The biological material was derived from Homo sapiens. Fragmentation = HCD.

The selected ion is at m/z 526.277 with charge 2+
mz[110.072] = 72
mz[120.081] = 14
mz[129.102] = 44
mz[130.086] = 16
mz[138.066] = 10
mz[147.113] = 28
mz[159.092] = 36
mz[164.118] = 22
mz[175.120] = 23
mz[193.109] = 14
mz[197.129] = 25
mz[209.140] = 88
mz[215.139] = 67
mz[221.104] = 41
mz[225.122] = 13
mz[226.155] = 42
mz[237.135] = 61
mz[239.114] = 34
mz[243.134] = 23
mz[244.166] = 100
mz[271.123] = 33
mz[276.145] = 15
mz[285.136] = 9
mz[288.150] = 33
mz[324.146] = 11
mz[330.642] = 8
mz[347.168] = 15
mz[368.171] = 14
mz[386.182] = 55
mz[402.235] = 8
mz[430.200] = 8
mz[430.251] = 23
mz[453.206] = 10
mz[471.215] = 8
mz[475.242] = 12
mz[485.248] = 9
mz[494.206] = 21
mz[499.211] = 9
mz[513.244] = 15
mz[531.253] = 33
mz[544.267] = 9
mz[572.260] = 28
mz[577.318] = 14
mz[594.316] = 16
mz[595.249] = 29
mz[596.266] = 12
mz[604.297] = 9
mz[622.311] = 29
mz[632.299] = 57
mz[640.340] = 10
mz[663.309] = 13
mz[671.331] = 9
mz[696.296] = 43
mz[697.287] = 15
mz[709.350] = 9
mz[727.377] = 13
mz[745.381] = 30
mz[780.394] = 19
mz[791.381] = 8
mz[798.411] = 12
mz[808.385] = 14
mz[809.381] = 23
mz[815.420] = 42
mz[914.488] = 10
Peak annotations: {"y1": 147.11, "y2": 244.17, "y4": 577.32, "y6": 815.42, "y7": 914.49, "b2": 237.14, "b4": 475.24, "b5": 622.31, "b6": 808.39, "y1-18": 129.10, "y1-17": 130.09, "y2-18": 226.16, "b5-18": 604.30, "a2": 209.14, "a5": 594.32, "a6": 780.39, "internal-THF-18": 368.17, "internal-THF": 386.18, "internal-HFW": 471.22, "internal-VTHF": 485.25, "internal-THFW": 572.26, "H immonium": 110.07, "F immonium": 120.08, "W immonium": 159.09}
Putative IDs:
- HVTHFWPK (very high, 99%)
Mods: none | Intensity explained: 49% | From protein: Thyroid hormone receptor beta (THRB, P10828) | Organism: Homo sapiens | Order taken from the database: T3-H4